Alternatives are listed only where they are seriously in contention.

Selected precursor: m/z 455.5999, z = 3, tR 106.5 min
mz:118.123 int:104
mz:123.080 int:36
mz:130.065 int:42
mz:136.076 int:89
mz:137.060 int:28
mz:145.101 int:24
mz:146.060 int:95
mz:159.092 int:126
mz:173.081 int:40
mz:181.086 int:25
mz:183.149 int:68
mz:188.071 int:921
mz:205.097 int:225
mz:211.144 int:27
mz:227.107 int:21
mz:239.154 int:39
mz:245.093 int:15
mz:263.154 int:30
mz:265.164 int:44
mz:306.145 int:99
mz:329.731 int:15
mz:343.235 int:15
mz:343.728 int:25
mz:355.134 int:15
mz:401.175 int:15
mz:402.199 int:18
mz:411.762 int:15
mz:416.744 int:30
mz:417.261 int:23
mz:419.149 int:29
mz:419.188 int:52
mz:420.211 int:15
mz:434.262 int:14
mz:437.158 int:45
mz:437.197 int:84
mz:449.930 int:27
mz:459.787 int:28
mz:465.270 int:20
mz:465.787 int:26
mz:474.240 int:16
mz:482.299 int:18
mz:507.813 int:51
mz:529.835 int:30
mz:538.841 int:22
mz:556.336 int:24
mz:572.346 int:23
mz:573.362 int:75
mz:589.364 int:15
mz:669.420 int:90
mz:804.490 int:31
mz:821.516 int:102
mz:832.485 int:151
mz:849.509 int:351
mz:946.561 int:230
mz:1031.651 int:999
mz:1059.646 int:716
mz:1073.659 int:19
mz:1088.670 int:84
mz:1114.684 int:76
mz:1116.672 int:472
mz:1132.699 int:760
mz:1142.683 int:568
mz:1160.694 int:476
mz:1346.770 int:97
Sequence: RFIRIYPLTW - 0.99
Molecular formula: C68H101N17O13; Calculated mass: 1363.7765 Da; Precursor error: +1.0 ppm; Share of listed intensity explained: 65%; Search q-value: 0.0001; From protein: Adipocyte enhancer-binding protein 1 (AEBP1, Q8IUX7); Location: 518-527; Protein's organism: Homo sapiens; Stretches of unproven order: R1-I3
Peak labels: 136.076 -> immonium Y, 159.092 -> immonium W, 183.149 -> int. PL-CO, 205.097 -> y(1), 211.144 -> int. PL, 306.145 -> y(2), 343.728 -> b(5)++, 416.744 -> b(6)-NH3++, 417.261 -> b(3), 465.270 -> b(7)-NH3++, 556.336 -> b(4)-NH3, 573.362 -> b(4), 669.420 -> b(5)-NH3, 821.516 -> a(6), 832.485 -> b(6)-NH3, 849.509 -> b(6), 946.561 -> b(7), 1031.651 -> a(8), 1059.646 -> b(8), 1132.699 -> a(9), 1142.683 -> b(9)-H2O, 1160.694 -> b(9)

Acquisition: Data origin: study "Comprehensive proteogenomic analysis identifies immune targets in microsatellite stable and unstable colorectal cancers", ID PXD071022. The origin of the sample is Homo sapiens. Sample details: material: primary tumor tissue (sigmoid colon); clinical group: colon adenocarcinoma; extract: HLA class I peptides (W6/32 immunoprecipitation). Protease treatment was omitted before the peptides were measured. Instrument for these spectra: Orbitrap Ascend.